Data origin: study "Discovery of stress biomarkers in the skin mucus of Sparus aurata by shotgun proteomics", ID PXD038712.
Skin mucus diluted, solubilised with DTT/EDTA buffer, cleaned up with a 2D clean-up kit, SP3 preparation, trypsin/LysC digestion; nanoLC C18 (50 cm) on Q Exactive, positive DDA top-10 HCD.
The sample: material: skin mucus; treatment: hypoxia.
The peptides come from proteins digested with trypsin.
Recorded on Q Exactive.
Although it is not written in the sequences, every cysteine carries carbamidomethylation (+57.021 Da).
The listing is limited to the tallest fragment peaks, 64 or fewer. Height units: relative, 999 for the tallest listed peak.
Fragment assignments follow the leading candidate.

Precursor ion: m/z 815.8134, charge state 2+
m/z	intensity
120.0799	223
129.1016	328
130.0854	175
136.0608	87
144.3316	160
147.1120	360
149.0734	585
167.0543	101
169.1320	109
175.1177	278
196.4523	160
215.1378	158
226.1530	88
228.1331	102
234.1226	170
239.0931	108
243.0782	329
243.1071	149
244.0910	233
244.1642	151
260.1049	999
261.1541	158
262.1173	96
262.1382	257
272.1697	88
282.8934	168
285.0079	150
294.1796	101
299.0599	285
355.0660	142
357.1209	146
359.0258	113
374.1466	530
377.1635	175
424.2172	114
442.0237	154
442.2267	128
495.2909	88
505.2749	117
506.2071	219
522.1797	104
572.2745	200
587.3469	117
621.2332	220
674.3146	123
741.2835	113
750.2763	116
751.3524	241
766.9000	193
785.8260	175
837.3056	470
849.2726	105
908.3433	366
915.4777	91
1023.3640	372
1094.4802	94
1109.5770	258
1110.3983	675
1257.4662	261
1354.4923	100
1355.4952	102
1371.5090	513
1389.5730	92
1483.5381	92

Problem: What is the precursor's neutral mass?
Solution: Neutral mass = 2 × (m/z − 1.00728) = 1629.612 Da.

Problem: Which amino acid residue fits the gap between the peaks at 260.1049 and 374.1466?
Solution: The gap equals 114.0417 and corresponds to asparagine (N), which has a residue mass of 114.0429.

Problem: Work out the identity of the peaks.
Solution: b2 260.1049 | y10 1110.3983 | b3 374.1466 | y12 1371.5090 | y7 837.3056 | y9 1023.3640 | y8 908.3433 | y1 147.1120 | b2-NH3 243.0782 | y1-H2O 129.1016 | y11 1257.4662 | y2 262.1382 | Imm-F 120.0799 | y5 621.2332 | y4 506.2071 | y1-NH3 130.0854 | y3 377.1635 | internal NF-CO 234.1226 | internal QN 243.1071 | b3-NH3 357.1209 | y6 750.2763 | y13-H2O 2+ 741.2835 | y12-NH3 isotope 1355.4952 | y12-NH3 1354.4923 | internal NF 262.1173

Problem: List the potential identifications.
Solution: MQNFSDASEDEDDK 99%

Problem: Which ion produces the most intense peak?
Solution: m/z 260.1049 represents b2, namely the first 2 residues (MQ), charge 1+.